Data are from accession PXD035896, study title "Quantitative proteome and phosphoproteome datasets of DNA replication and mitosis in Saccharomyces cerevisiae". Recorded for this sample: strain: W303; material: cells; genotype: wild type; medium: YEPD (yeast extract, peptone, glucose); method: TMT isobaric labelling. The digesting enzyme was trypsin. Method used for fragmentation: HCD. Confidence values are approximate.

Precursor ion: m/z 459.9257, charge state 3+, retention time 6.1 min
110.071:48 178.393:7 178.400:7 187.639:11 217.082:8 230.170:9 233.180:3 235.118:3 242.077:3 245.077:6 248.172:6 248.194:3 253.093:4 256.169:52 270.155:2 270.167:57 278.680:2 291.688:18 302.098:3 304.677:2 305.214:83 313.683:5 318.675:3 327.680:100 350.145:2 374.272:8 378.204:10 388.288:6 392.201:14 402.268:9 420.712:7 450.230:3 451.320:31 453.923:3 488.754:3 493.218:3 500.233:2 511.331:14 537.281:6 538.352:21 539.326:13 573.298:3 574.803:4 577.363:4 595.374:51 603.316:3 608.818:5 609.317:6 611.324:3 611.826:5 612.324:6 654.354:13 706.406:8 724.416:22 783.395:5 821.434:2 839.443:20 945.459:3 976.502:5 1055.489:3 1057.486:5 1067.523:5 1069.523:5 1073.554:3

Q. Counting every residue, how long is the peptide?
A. The peptide has 7 residues.

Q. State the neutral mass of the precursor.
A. M = (m/z − 1.00728) × 3 = 1376.755 Da.

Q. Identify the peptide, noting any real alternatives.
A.
1. [TMTpro]-PHDEGSK[TMTpro] - firm

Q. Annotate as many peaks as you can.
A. imm(H) = 110.071, internal DE-CO = 217.082, internal DE = 245.077, internal HD = 253.093, b2^2 = 270.167, internal DEG = 302.098, whole tag = 305.214, b3-H2O^2 = 318.675, b3^2 = 327.680, a1 = 374.272, b4^2 = 392.201, b1 = 402.268, b5^2 = 420.712, y1 = 451.320, prec-H2O^3 = 453.923, y6^2 = 488.754, a2 = 511.331, y2 = 538.352, b2 = 539.326, y3-H2O = 577.363, y3 = 595.374, b3 = 654.354, y4-H2O = 706.406, y4 = 724.416, b4 = 783.395, y5-H2O = 821.434, y5 = 839.443, y6 = 976.502

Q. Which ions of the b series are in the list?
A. b1, b2, b3, b4 and b5.

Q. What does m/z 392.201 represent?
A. The ion at m/z 392.201 is b4^2, corresponding to the first 4 residues (PHDE), charge 2+.

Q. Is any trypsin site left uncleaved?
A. No missed sites.